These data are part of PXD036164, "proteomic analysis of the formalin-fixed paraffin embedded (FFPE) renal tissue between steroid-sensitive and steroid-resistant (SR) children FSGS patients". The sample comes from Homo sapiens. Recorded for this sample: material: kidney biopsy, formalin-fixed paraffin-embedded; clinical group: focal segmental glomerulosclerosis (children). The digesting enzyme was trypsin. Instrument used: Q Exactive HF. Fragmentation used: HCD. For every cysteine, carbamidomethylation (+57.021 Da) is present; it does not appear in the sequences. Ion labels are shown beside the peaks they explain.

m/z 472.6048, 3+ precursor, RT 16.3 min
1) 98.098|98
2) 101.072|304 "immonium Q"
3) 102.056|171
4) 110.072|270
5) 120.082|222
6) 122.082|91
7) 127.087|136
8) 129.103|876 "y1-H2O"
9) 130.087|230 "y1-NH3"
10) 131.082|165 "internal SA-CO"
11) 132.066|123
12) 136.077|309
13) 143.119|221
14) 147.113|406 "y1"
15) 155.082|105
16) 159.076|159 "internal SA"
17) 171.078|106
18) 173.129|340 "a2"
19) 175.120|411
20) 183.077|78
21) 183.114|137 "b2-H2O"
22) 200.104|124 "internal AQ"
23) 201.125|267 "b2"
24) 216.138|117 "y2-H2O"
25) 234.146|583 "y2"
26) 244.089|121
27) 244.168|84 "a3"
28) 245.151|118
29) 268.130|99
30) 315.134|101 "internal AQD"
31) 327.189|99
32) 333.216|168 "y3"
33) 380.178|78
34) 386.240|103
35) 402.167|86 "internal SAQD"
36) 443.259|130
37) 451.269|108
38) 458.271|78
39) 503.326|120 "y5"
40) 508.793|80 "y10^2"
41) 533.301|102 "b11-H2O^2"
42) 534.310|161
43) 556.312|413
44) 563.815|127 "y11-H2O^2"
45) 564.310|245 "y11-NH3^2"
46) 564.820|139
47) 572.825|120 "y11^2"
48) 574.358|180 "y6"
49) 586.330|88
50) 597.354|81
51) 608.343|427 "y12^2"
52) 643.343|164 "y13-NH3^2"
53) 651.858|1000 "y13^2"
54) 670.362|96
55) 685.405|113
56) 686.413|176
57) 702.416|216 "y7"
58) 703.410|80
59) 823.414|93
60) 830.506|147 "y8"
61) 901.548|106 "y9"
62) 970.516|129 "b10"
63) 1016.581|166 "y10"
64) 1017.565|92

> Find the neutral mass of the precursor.
1414.793 Da. Working: subtract the proton mass 1.00728 from the m/z, then multiply by 3.

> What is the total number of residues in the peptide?
14 residues in total.

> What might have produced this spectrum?
ISAQDAKQAGLVSK
Probability: 99%
Could also be: none

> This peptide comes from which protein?
Enoyl-CoA hydratase, mitochondrial (ECHS1, P30084), residues 198 to 211.

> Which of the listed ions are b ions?
b2 and b10.

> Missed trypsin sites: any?
Total missed: 1 (after K7).